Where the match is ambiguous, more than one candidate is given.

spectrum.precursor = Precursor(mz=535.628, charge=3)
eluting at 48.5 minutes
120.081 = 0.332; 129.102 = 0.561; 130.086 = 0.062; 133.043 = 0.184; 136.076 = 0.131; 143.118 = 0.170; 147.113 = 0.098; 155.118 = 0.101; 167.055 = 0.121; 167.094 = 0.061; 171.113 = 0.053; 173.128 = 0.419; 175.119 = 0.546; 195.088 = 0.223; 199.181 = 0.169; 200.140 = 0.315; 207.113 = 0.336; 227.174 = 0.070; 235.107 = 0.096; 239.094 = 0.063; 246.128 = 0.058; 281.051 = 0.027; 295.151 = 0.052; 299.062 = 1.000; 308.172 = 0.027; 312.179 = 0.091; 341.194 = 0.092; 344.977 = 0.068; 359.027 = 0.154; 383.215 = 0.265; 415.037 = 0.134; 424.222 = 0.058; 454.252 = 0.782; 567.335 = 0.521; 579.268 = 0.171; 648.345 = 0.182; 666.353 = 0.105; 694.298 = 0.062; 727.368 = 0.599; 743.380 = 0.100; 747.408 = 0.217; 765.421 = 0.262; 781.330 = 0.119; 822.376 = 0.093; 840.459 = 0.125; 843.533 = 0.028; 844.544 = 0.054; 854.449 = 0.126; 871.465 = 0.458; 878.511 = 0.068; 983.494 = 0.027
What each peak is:
mz,ion
454.25,y4
727.37,y6
175.12,y1
567.34,y5
383.22,y3
765.42,b8
747.41,b8-H2O
133.04,C(cam) immonium
648.35,b7-H2O
199.18,a2
840.46,y7
666.35,b7
312.18,y2
227.17,b2
878.51,b9
295.15,y2-NH3
308.17,LGH internal
Suggested sequence: LLGHTGSVLC(+57.02)LAAHR
Confidence in the match: 99%
Modified residues: carbamidomethylation on C10 | Intensity explained: 42% | Bond coverage: 9 of 14 | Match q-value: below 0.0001 | Neutral mass: 1603.862 Da | Order taken from the database: G3-S7

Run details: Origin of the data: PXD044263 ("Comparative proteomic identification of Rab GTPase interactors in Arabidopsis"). This sample is of Arabidopsis thaliana origin. Conditions of this sample: strain: Col-0; material: roots; treatment: naphthyl acetic acid; dose: 5 µM; time: 3 days after treatment (17 days growth); medium: 0.3x Murashige and Skoog, 1% sucrose, liquid; extract: anti-GFP co-immunoprecipitation of crosslinked microsomes. Proteolysis was carried out with trypsin. MS instrument: Q Exactive.